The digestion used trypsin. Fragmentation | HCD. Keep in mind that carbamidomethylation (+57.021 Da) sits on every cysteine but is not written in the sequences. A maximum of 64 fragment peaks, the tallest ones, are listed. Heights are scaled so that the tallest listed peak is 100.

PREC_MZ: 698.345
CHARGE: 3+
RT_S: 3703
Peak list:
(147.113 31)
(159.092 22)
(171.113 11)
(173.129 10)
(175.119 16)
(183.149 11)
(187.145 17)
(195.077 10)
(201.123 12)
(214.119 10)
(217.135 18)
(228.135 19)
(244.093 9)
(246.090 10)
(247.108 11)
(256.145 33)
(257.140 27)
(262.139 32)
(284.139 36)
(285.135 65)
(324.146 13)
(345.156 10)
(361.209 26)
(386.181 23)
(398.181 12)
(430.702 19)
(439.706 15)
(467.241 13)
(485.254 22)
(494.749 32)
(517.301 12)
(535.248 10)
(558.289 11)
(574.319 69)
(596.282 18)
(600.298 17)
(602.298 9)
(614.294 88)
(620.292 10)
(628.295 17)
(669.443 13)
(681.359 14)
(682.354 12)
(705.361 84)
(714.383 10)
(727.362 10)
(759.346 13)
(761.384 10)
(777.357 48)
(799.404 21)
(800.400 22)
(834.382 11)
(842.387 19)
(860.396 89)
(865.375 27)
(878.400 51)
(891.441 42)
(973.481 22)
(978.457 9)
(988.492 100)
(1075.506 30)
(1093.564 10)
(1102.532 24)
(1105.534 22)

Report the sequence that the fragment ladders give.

For precursor m/z 698.345 and charge 3+: neutral mass 2092.013 Da.

Here is the y series, read from the C-terminus and starting from water plus a proton (19.018):
y1 147.113: +128.095 = K
y2 262.139: +115.026 = D
y3 361.209: +99.070 = V
y? 517.301: +156.092 = maybe R, or G + V; order not shown
y? 574.319: +57.018 = G
y? 705.361: +131.042 = M
y? 891.441: +186.080 = W
y? 988.492: +97.051 = P
y? 1102.532: +114.040 = N
MH+ minus the last y ion: 990.49 = an unassigned stretch

The b series goes from the N-terminus, and its starting value is a proton (1.007):
b2 285.135: +284.128 = maybe F + H; order not shown
b3 386.181: +101.046 = T
b4 485.254: +99.073 = V
b5 614.294: +129.040 = E
b6 777.357: +163.063 = Y
b7 878.400: +101.043 = T
b9 1105.534: +227.134 = maybe A + R, or L/I + N, or Q + V; order not shown

From b 878.400, y 1102.532 and the neutral mass: 113.10 = L/I

The steps fix [gap 284.128]TVEYTLNPWMG[gap 156.092]VDK, where a mass stands for residues that they leave open. L stands for leucine or isoleucine, which have the same mass.

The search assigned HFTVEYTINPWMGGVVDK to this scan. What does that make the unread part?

The gap of 284.128 is HF, calculated 284.127.
The gap of 156.092 is GV, calculated 156.090.
The peptide's calculated mass is 2092.009 Da.

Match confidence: secure
Identified fragments: 147.11 is y1; 159.09 is imm(W); 173.13 is internal TV-CO; 201.12 is internal TV; 214.12 is internal GGV; 228.14 is internal IN; 246.09 is internal MGG; 256.15 is internal PW-CO; 257.14 is a2; 262.14 is y2; 284.14 is internal PW; 285.14 is b2; 361.21 is y3; 386.18 is b3; 398.18 is internal NPW; 430.70 is b7-H2O++; 439.71 is b7++; 467.24 is b4-H2O; 485.25 is b4; 494.75 is y9++; 517.30 is y5; 574.32 is y6; 596.28 is b5-H2O; 614.29 is b5; 628.30 is internal PWMGGV; 705.36 is y7; 759.35 is b6-H2O; 777.36 is b6; 860.40 is b7-H2O; 878.40 is b7; 891.44 is y8; 973.48 is b8-H2O; 988.49 is y9; 1102.53 is y10; 1105.53 is b9
Further peaks fit a co-eluting peptide: AVTDQVFPYPLNMTDEQK [z=3] - 171.11 is b2; 620.29 is y5; 761.38 is b7; 865.38 is y7; 978.46 is y8; 1075.51 is y9